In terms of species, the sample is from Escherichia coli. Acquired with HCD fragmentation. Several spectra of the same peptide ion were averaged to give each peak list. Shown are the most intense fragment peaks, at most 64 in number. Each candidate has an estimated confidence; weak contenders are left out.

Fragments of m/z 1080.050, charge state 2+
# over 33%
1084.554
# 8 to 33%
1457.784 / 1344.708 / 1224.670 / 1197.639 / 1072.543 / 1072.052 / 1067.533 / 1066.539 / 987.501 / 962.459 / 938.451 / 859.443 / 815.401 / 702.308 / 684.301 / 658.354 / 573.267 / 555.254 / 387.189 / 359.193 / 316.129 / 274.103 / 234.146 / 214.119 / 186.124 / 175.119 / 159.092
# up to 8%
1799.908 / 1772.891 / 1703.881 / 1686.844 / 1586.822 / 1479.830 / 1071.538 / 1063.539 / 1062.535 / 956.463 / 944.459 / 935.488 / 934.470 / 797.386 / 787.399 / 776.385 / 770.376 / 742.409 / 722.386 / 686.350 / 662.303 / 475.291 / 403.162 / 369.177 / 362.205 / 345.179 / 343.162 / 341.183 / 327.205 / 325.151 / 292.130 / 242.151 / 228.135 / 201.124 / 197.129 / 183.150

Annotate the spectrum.
722.39 -> y6 | 859.44 -> y7 | 987.50 -> y9 | 1084.55 -> y10 | 1197.64 -> y11 | 1344.71 -> y12 | 1457.78 -> y13 | 1586.82 -> y14 | 1772.89 -> y15 | 274.10 -> b3 | 387.19 -> b4 | 573.27 -> b5 | 702.31 -> b6 | 815.40 -> b7 | 962.46 -> b8 | 776.39 -> b14²⁺ | 1067.53 -> y10-NH3 | 369.18 -> b4-H2O | 555.25 -> b5-H2O | 684.30 -> b6-H2O | 797.39 -> b7-H2O | 944.46 -> b8-H2O | 359.19 -> a4 | 787.40 -> a7 | 934.47 -> a8 | 1071.54 -> parent-NH3²⁺ | 242.15 -> int QL | 316.13 -> int WE | 159.09 -> W immonium | 935.49 -> a8 M+1

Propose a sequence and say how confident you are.
#1 ESGIWELFIPGAHNGQLYK, probability 99%

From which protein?
1,4-alpha-glucan branching enzyme GlgB (glgB, P07762), residues 171 to 189.

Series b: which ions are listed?
b3, b4, b5, b6, b7, b8 and b14.

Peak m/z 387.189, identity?
The identity of the m/z 387.189 peak is b4: the first 4 residues (ESGI), charge 1+.

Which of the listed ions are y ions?
y6, y7, y9, y10, y11, y12, y13, y14 and y15.